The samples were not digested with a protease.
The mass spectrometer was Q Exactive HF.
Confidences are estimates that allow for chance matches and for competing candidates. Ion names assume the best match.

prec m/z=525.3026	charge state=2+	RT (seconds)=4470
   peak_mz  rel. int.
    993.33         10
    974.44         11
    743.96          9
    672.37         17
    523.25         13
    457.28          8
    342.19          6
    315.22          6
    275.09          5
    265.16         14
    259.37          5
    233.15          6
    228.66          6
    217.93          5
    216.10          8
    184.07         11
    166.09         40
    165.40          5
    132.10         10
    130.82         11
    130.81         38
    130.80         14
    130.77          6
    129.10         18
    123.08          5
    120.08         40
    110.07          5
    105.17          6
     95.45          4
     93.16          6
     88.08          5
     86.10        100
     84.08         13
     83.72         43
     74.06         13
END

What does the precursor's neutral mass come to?
Neutral mass: 1048.591 Da; formula: (m/z − 1.00728) × 2.

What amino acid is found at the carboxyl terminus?
Phenylalanine [F].

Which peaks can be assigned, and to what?
86.10 immonium L/I, 120.08 immonium F, 166.09 y1, 672.37 b6, 265.16 y2, 84.08 immonium K-NH3, 74.06 immonium T, 457.28 b4, 216.10 b2

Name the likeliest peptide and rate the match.
NTLKNTIVF
Probability correct: 99%